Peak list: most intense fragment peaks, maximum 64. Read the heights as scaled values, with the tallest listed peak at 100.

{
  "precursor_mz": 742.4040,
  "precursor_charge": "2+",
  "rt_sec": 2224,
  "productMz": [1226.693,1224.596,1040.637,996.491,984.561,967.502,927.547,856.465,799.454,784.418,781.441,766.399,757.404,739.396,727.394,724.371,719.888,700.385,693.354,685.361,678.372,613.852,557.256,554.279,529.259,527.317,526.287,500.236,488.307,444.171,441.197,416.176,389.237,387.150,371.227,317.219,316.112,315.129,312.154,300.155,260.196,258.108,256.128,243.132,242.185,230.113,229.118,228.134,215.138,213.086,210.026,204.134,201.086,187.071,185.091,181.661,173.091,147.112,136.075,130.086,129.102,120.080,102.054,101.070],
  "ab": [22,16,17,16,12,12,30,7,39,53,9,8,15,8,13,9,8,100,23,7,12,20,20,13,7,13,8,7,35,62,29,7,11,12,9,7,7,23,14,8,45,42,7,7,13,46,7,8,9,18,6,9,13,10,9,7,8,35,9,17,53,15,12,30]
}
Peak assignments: 147.11 y1 +K, 260.20 y2 +L, 389.24 y3 +E, 488.31 y4 +V, 700.39 y6 +PD, 799.45 y7 +V, 927.55 y8 +K, 1040.64 y9 +I, 1226.69 y11 +GE, 613.85 y11 2+, 678.37 y12 2+ +E, 258.11 b2 +[Carbamidomethyl]-AE, 315.13 b3 +G, 444.17 b4 +E, 557.26 b5 +I, 784.42 b7 +KV, 996.49 b9 +PD, 129.10 y1-H2O, 130.09 y1-NH3, 242.19 y2-H2O, 371.23 y3-H2O, 781.44 y7-H2O, 101.07 a1, 230.11 a2, 416.18 a4, 529.26 a5, 185.09 int. PD-CO, 187.07 int. EG, 213.09 int. PD, 215.14 int. EI-CO, 229.12 int. VE, 243.13 int. EI, 300.16 int. GEI, 312.15 int. VPD, 316.11 int. EGE, 441.20 int. PDVE, 554.28 int. PDVEL, 102.05 E immonium
Rank 1: [Carbamidomethyl]-AEGEIKVPDVELK [0.90]
Formula: C65H110N16O23
Monoisotopic mass: 1482.7930 Da
Precursor error: +0.3 ppm
Bond coverage: 11 of 12
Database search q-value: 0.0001
Observed mass: 1482.793 Da

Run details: The sample was taken from Mus musculus. Sample details: material: keratinocytes; genotype: Cre-inducible TurboID-MAP3K1 transgenic. Digest: trypsin. MS/MS on Orbitrap Eclipse, fragmentation by HCD.